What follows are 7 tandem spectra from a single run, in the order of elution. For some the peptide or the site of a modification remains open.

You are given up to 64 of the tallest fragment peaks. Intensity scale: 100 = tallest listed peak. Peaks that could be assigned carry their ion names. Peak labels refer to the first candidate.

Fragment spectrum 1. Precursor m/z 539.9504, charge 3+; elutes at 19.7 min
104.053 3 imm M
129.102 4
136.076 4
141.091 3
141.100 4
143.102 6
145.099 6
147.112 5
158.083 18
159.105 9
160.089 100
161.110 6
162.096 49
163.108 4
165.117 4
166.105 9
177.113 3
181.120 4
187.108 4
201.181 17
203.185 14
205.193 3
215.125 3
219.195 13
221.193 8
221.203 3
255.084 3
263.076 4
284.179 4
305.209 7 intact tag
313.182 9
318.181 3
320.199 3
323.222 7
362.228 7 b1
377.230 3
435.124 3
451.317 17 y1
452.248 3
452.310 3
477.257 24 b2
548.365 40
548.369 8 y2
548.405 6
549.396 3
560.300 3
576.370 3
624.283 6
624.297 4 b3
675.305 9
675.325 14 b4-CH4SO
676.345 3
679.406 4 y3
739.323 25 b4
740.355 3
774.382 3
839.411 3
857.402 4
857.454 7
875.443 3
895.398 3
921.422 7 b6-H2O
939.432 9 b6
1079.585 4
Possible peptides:
#1 [iTRAQ8plex]-GDM[Oxidation]DVTMPK[iTRAQ8plex] (near certain, 99%)
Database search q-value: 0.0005
Protein match: AHNAK nucleoprotein (Ahnak, E9Q616)
Location: 1781-1789
Taxon: Mus musculus
Precursor neutral mass: 1616.829 Da
Order taken from the database: V5-T6

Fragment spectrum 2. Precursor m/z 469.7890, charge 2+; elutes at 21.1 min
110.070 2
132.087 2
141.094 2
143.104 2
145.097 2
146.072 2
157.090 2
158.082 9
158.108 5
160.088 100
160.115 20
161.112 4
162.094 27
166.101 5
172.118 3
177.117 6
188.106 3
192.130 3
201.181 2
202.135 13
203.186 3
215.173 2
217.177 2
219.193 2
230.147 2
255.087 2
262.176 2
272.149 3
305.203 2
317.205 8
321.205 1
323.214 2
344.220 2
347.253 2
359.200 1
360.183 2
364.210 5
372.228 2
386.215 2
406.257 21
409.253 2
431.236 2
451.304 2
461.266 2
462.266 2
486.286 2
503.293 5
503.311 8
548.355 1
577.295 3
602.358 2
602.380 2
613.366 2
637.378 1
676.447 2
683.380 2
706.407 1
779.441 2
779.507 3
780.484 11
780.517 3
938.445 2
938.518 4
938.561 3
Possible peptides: none found
Precursor neutral mass: 937.563 Da

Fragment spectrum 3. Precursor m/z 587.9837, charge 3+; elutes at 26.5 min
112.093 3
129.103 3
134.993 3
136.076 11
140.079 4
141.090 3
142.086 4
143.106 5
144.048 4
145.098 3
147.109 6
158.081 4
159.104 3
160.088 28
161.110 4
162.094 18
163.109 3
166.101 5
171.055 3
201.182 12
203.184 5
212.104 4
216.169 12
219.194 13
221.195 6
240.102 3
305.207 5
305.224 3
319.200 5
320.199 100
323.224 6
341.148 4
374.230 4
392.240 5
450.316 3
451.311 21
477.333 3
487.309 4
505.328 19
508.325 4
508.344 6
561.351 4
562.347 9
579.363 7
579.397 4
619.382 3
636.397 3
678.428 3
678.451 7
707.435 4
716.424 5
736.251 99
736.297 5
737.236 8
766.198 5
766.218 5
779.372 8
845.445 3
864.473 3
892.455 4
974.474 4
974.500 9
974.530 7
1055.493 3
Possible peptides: not identified
Precursor neutral mass: 1760.929 Da

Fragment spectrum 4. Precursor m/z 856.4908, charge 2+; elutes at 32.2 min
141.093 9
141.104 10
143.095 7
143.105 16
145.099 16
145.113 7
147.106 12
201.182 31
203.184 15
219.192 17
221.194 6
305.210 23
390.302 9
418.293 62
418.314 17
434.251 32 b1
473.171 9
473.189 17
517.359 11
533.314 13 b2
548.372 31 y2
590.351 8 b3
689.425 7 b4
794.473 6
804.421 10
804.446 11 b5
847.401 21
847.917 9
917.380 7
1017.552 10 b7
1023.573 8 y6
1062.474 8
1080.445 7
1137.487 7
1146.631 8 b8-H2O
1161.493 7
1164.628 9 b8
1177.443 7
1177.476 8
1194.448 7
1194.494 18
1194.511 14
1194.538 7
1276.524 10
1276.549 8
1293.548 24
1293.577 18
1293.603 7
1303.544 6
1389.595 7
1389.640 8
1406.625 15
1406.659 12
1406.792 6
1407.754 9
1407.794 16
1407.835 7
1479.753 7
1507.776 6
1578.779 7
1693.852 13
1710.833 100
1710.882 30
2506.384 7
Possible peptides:
#1 [iTRAQ8plex]-EVGVDVNFPK[iTRAQ8plex] (near certain, 99%)
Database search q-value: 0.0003
Protein match: AHNAK nucleoprotein (Ahnak, E9Q616)
Location: 5450-5459
Taxon: Mus musculus
Precursor neutral mass: 1710.967 Da
Order taken from the database: V6-N7, P9-K10

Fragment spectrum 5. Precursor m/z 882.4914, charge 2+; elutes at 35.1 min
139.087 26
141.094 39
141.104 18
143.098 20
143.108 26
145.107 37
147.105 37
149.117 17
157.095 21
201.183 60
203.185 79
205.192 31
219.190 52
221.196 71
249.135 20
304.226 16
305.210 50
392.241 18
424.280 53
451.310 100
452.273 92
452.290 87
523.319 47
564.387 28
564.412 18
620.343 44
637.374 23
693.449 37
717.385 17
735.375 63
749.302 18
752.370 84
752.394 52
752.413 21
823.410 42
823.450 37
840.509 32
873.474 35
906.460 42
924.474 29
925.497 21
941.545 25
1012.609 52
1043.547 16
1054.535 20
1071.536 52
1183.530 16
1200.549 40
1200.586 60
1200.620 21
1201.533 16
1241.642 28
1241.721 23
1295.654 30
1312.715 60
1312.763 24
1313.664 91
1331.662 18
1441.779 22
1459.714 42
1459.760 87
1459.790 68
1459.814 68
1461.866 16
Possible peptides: no confident match
Precursor neutral mass: 1762.968 Da

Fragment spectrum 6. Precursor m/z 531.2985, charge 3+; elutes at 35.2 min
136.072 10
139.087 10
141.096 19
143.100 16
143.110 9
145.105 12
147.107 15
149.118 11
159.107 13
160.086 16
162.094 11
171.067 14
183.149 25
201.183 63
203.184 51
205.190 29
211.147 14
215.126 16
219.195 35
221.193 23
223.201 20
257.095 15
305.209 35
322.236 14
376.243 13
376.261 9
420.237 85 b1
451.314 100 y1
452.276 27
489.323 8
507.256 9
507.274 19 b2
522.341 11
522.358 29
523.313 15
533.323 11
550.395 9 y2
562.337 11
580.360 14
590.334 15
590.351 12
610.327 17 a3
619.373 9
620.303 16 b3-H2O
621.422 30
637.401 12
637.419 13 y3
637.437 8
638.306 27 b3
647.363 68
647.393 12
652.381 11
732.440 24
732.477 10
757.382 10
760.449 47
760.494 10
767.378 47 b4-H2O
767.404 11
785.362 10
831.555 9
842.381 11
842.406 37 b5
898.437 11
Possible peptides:
#1 [iTRAQ8plex]-DSMFGISVK[iTRAQ8plex] (very likely, 85%)
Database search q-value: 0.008
Protein match: Integrin alpha-6 (Itga6, Q61739)
Location: 374-382
Taxon: Mus musculus
Precursor neutral mass: 1590.874 Da
Order taken from the database: F4-G5

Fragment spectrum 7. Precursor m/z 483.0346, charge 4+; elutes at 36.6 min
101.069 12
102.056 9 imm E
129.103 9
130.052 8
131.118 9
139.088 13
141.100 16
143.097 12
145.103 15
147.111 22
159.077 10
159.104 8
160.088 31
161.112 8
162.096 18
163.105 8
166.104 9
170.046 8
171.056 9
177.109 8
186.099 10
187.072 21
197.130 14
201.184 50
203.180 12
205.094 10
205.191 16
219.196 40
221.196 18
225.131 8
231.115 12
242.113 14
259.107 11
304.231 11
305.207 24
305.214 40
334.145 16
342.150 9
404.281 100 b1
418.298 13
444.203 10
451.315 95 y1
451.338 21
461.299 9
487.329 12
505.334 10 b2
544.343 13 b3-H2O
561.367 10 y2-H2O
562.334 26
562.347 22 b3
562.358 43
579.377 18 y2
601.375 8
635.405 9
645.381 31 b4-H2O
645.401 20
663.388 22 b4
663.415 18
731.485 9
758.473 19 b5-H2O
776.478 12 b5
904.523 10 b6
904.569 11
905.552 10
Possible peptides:
#1 [iTRAQ8plex]-VTGTLQFGELQK[iTRAQ8plex] (near certain, 99%)
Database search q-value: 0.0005
Protein match: Chondroitin sulfate proteoglycan 4 (Cspg4, Q8VHY0)
Location: 704-715
Taxon: Mus musculus
Precursor neutral mass: 1928.109 Da
Order taken from the database: F7-L10

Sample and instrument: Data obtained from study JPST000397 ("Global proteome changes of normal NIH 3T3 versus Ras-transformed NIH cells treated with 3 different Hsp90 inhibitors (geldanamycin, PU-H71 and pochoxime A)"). Species of origin: Mus musculus. An isogenic pair of normal and Ras-transformed NIH-3T3 mouse fibroblasts was used to test how three chemically different Hsp90 inhibitors (geldanamycin, PU-H71, pochoxime A) change the proteome, and whether transformed cells are more sensitive. Cells were treated at IC25 doses or with DMSO for 24 h, and the eight conditions were multiplexed with iTRAQ 8-plex in three biological experiments, each fractionated before LC-MS/MS. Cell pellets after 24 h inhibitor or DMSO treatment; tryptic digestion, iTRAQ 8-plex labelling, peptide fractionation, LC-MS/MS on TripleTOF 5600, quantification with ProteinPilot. Recorded for this sample: material: cultured fibroblast cells; time: 24 h treatment; medium: DMEM with 10% fetal bovine serum; mixed in run: normal NIH-3T3 and Ras-transformed NIH-3T3 cells treated with vehicle (DMSO), geldanamycin, PU-H71 or pochoxime A. The peptides result from digestion with trypsin. Instrument for these spectra: TripleTOF 5600.